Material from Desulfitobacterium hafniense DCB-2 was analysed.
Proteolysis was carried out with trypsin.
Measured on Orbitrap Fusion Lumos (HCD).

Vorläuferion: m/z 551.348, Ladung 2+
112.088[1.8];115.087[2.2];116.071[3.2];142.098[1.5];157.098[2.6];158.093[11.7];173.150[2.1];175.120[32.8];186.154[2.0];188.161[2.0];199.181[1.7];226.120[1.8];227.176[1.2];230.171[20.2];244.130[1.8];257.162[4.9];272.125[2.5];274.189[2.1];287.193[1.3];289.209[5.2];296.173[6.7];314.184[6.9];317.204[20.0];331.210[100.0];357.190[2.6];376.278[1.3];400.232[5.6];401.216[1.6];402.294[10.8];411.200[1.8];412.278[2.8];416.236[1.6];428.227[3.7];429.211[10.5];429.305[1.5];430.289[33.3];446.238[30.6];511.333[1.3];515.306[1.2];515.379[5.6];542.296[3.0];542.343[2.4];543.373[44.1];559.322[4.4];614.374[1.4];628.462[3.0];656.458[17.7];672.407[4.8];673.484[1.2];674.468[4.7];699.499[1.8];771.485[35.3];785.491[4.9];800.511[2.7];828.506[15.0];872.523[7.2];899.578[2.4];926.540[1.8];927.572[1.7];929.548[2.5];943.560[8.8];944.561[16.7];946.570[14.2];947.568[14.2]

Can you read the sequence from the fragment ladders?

At charge 2+, a precursor m/z of 551.348 gives a neutral mass of 1100.681 Da.

Reading from the C-terminal end, the y series starts at water plus a proton (19.018):
y1 175.120: +156.102 = R
y2 274.189: +99.069 = V
y3 331.210: +57.021 = G
y4 446.238: +115.028 = perhaps D
y5 559.322: +113.084 = L/I
y6 672.407: +113.085 = L/I
y7 785.491: +113.084 = L/I
From: last y ion; to: whole peptide (MH+); difference: 316.20 = S with the terminal +229.16

Starting from a proton (1.007), the b series reads from the N-terminus:
b1 317.204: +316.197 = S with the terminal +229.16
b2 430.289: +113.085 = L/I
b3 543.373: +113.084 = L/I
b4 656.458: +113.085 = L/I
b5 771.485: +115.027 = perhaps D
b6 828.506: +57.021 = G
b7 927.572: +99.066 = V
Mass difference, last b ion to MH+ minus H2O: 156.11 = R

What the steps support is (tmt)-SLLL{115.027}GVR; they leave the rest open. Read L as L or I.

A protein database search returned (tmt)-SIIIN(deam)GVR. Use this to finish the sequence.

115.027 = N(deam) (calculated 115.027)
Whole peptide: calculated 1100.676 Da, measured 1100.681.

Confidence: near certain
Annotated peaks:
112.088 → R-NH3 immonium
157.098 → int. GV
158.093 → y1-NH3
175.120 → y1
199.181 → int. II-CO
227.176 → int. II
230.171 → cleaved tag
257.162 → y2-NH3
272.125 → int. N(deam)GV
274.189 → y2
289.209 → a1
314.184 → y3-NH3
317.204 → b1
331.210 → y3
402.294 → a2
412.278 → b2-H2O
428.227 → y4-H2O
429.211 → y4-NH3
430.289 → b2
446.238 → y4
515.379 → a3
542.296 → y5-NH3
542.343 → p-H2O^2+
543.373 → b3
559.322 → y5
628.462 → a4
656.458 → b4
672.407 → y6
771.485 → b5
785.491 → y7
800.511 → a6
828.506 → b6
899.578 → a7
927.572 → b7